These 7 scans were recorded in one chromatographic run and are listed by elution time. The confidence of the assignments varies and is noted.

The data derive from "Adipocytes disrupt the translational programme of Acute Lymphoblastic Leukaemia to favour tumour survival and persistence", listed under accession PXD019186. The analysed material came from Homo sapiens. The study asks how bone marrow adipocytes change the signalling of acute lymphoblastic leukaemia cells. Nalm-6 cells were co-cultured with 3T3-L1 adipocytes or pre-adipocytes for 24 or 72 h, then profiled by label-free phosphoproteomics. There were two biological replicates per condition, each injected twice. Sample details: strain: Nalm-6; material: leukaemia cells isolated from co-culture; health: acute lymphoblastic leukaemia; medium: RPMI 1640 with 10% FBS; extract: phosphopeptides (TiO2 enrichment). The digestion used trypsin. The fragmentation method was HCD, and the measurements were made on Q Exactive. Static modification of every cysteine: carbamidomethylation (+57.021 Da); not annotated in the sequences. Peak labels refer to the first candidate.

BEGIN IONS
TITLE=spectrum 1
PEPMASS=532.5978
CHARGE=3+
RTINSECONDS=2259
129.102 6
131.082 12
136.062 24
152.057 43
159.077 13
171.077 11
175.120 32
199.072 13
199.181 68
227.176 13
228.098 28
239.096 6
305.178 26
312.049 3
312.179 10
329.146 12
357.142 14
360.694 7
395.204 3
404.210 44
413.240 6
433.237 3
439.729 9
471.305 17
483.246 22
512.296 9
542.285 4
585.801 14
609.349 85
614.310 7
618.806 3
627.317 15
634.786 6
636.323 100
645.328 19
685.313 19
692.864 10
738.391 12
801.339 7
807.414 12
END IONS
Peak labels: y1 (175.12) | a2 (199.18) | b2 (227.18) | y7-98^2+ (413.24) | y4 (471.31) | y9-98^2+ (542.29) | y10-98^2+ (585.80) | y10^2+ (634.79) | y11-98^2+ (636.32) | y11^2+ (685.31) | y12-98^2+ (692.86)
Candidate peptides:
  LITSEEERS[Phospho]PAKR, firm, 99%
Formula: C63H111N20O26P
Precursor neutral mass: 1594.772 Da

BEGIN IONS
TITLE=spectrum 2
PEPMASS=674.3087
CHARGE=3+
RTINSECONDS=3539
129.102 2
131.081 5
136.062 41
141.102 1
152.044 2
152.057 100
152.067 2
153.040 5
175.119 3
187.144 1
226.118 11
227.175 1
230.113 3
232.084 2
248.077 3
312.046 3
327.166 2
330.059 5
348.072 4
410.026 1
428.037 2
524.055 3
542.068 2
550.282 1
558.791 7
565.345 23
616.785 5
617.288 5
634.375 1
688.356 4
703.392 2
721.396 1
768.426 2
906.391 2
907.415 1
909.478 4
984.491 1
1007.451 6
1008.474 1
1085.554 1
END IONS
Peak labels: y1-18 (129.10) | a2 (131.08) | y7 (768.43) | y9 (984.49) | y10 (1085.55)
Candidate peptides:
  SAES[Phospho]PTSPVTSETGSTFKK, speculative, 25%
  SAESPTS[Phospho]PVTSETGSTFKK, speculative, 25%
  S[Phospho]AESPTSPVTSETGSTFKK, speculative, 5%
  another sequence or form, tentative, 45%
Precursor neutral mass: 2019.904 Da

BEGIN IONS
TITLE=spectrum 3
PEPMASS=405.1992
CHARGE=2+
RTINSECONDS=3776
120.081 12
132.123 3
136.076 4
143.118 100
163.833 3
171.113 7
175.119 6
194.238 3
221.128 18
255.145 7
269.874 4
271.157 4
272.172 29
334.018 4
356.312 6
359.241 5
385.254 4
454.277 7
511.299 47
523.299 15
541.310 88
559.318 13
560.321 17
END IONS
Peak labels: a2 (143.12) | b2 (171.11) | y1 (175.12) | y2-17 (255.15) | y5-98^2+ (271.16) | y2 (272.17) | y3 (385.25) | y4-98 (454.28) | y5-98 (541.31)
Candidate peptides:
  GISS[Phospho]LPR, fair, 70%
  GIS[Phospho]SLPR, speculative, 25%
Precursor neutral mass: 808.384 Da

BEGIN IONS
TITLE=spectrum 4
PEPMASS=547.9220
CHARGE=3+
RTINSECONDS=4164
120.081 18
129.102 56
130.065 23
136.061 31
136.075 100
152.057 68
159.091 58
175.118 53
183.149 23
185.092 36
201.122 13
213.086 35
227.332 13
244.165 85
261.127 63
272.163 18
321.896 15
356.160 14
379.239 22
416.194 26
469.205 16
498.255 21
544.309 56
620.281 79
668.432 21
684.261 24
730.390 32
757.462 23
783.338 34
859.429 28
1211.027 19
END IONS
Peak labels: y1-18 (129.10) | W immonium (159.09) | y2 (244.17) | internal WTQ (416.19) | y5 (544.31) | b6 (684.26) | y6 (730.39) | y7 (859.43)
Candidate peptides:
  KDSS[Phospho]SVVEWTQAPK, speculative, 30%
  KDS[Phospho]SSVVEWTQAPK, speculative, 30%
  KDSSS[Phospho]VVEWTQAPK, speculative, 25%
Precursor neutral mass: 1640.744 Da

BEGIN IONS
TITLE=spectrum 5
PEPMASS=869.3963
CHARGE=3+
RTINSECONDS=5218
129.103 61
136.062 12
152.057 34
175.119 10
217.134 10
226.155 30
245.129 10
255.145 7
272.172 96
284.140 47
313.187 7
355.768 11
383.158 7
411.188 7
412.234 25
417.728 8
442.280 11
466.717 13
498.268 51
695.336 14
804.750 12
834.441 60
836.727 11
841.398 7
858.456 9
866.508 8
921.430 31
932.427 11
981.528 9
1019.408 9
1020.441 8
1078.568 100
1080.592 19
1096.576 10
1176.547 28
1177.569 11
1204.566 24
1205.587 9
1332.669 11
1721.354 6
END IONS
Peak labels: y1 (175.12) | internal PF-28 (217.13) | b2 (226.16) | internal PF (245.13) | y2-17 (255.15) | y2 (272.17) | internal PW (284.14) | b3 (313.19) | internal PWK (412.23) | y8-98^2+ (417.73) | y8^2+ (466.72) | y4 (498.27) | b7-98 (695.34) | y8-98 (834.44) | y15-98^2+ (858.46) | b9-98 (921.43) | y8 (932.43) | b9 (1019.41) | y10-98 (1078.57) | y10 (1176.55) | b11-98 (1204.57) | b12-98 (1332.67)
Candidate peptides:
  KPSPSES[Phospho]PEPWKPFPAVS[Phospho]PEPR, fair, 75%
  KPSPS[Phospho]ESPEPWKPFPAVS[Phospho]PEPR, speculative, 15%
  KPS[Phospho]PSESPEPWKPFPAVS[Phospho]PEPR, speculative, 5%
Precursor neutral mass: 2605.167 Da

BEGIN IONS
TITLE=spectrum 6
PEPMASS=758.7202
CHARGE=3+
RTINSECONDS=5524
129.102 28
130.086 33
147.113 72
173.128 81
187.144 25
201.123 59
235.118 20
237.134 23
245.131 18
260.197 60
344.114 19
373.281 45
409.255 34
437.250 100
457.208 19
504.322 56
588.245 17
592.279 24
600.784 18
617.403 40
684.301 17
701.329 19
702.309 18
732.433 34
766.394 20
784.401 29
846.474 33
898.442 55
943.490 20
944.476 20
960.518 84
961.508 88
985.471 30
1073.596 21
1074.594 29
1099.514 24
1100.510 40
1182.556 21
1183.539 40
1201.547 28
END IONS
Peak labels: no assignments
Candidate peptides: no peptide assigned
Precursor neutral mass: 2273.139 Da

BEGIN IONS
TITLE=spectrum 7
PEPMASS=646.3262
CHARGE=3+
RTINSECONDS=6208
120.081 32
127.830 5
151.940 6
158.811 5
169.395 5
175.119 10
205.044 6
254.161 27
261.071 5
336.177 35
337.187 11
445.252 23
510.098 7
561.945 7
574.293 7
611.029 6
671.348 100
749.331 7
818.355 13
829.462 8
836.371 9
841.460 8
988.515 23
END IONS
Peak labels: F immonium (120.08) | y1 (175.12) | b2 (254.16) | y7^2+ (336.18) | y5 (445.25) | y16^3+ (561.95) | y6 (574.29) | y7 (671.35) | b6 (749.33) | b7-18 (818.36) | b7 (836.37) | y9 (841.46) | y10 (988.52)
Candidate peptides:
  RPS[Phospho]SLQSLFGLPEAAGAR, tentative, 50%
  RPSS[Phospho]LQSLFGLPEAAGAR, tentative, 45%
Precursor neutral mass: 1935.957 Da